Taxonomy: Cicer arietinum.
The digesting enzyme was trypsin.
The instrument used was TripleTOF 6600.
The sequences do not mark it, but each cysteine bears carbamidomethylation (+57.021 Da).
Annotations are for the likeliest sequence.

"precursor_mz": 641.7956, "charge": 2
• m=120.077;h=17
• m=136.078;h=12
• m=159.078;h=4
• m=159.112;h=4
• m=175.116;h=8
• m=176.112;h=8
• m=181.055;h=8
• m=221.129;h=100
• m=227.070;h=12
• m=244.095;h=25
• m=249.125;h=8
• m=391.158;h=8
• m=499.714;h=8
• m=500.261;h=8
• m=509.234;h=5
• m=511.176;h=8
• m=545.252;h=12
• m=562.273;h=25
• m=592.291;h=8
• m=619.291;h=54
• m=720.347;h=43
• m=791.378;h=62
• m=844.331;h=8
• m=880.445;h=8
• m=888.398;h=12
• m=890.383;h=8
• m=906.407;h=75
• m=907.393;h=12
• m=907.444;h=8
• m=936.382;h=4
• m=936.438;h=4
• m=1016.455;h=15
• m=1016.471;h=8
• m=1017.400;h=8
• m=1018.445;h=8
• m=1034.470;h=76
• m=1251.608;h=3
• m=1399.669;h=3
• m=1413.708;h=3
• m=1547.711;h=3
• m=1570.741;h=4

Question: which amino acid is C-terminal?
Arginine, i.e. R.

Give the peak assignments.
175.116: y1+, 221.129: a2+, 249.125: b2+, 391.158: internal-FQD, 509.234: y9-NH3++, 545.252: y4-NH3+, 562.273: y4+, 619.291: y5+, 720.347: y6+, 791.378: y7+, 888.398: y8-H2O+, 906.407: y8+, 1016.455: y9-H2O+, 1034.470: y9+

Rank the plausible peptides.
TFQDATGCNIR
Estimated confidence: near certain, 99%
Next best: none in contention

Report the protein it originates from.
Flowering locus K homology domain-like (LOC101509502, A0A1S2XVE5), residues 256 to 266.

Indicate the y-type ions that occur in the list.
y1, y4, y5, y6, y7, y8 and y9.